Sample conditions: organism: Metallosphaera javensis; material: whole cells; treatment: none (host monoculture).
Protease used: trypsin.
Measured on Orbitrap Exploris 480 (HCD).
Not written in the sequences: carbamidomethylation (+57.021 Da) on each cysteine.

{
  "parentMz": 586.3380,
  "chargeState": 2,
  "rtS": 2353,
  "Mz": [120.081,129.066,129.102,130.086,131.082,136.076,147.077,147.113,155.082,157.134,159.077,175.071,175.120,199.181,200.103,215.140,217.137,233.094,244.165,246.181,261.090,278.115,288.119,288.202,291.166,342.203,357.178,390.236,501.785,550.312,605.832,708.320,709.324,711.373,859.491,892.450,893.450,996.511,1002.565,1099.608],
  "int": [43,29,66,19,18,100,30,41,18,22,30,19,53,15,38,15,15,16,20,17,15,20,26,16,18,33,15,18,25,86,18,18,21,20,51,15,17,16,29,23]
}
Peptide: AGALGAEVIVSGK
Estimated probability: 0.99
Molecular formula: C51H90N14O17; Monoisotopic mass: 1170.6608 Da; Error: +0.5 ppm; Explained intensity: 25%; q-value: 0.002; Measured neutral mass: 1170.661 Da; Peptide ends: one end was not made by the enzyme
Ions assigned: 147.113 y1, 291.166 y3, 390.236 y4, 859.491 y9, 129.066 b2, 200.103 b3, 129.102 y1-H2O, 130.086 y1-NH3